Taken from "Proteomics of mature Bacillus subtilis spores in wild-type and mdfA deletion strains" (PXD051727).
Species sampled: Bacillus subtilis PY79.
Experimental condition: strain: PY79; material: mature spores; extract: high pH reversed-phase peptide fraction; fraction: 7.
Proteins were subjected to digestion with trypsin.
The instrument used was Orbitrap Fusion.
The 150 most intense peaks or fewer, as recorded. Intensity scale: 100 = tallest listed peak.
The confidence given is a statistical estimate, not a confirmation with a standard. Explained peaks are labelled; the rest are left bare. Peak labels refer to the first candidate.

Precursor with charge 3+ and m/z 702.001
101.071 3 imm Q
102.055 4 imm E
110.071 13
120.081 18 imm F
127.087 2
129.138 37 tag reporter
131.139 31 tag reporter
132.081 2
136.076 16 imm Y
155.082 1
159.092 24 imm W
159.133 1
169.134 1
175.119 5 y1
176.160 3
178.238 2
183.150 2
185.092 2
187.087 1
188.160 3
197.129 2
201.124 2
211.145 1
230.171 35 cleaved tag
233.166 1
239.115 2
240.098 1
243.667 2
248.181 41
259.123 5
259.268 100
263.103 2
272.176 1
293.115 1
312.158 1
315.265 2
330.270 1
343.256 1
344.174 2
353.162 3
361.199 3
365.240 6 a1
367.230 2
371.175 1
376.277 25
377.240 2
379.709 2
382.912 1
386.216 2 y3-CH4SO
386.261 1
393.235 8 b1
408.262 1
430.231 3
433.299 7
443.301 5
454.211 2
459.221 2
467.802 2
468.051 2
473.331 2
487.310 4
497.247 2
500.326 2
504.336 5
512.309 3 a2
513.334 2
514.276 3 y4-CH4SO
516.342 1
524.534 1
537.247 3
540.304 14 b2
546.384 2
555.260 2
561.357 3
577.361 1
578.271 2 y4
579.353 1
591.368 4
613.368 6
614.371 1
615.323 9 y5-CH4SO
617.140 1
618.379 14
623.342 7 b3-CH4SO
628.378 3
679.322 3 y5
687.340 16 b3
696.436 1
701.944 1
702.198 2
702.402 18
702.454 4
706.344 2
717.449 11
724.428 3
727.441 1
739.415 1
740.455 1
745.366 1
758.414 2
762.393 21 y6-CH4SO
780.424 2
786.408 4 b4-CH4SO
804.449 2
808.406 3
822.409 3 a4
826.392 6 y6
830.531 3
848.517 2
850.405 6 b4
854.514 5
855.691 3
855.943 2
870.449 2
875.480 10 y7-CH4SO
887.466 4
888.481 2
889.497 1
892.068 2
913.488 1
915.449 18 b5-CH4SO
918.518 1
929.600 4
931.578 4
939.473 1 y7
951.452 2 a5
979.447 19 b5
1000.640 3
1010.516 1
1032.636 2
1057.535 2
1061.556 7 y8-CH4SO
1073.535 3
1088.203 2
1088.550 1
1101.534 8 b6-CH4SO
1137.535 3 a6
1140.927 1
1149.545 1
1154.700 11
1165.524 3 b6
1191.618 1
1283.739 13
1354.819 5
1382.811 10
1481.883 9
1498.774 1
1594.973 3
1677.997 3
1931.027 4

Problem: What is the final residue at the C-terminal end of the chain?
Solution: Residue: arginine (R).

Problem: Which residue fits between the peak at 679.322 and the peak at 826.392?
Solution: The observed gap, 147.070, agrees with the residue mass of phenylalanine (F), 147.068.

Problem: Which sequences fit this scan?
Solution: [TMT6plex]-YFM[Oxidation]YEWLFTQQM[Oxidation]R
Conf.: very strong, 99%
Alternatives: none close